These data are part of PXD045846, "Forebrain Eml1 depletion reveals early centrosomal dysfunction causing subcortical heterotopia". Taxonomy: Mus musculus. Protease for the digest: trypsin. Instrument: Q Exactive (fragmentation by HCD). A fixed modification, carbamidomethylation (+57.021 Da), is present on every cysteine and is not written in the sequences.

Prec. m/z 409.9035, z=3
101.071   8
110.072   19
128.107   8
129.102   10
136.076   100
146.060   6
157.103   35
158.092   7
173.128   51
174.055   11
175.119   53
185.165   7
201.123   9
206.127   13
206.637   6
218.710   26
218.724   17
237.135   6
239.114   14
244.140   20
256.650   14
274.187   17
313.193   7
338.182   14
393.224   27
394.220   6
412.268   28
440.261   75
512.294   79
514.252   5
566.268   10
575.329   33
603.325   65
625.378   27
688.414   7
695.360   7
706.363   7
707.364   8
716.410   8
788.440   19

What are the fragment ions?
175.119 -> y1 +R, 274.187 -> y2 +V, 206.127 -> y3^2+ +H, 512.294 -> y4 +T, 256.650 -> y4^2+, 625.378 -> y5 +I, 313.193 -> y5^2+, 788.440 -> y6 +Y, 244.140 -> b2 +RS, 440.261 -> b4 +PV, 603.325 -> b5 +Y, 716.410 -> b6 +I, 158.092 -> y1-NH3, 394.220 -> y3-NH3, 412.268 -> a4, 575.329 -> a5, 688.414 -> a6, 237.135 -> int. HV, 239.114 -> int. TH, 338.182 -> int. THV, 110.072 -> imm. H, 136.076 -> imm. Y

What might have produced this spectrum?
RSPVYITHVR (high)

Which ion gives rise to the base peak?
At m/z 136.076: imm. Y, corresponding to the immonium ion of tyrosine.

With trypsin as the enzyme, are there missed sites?
Missed sites: 1, after R1.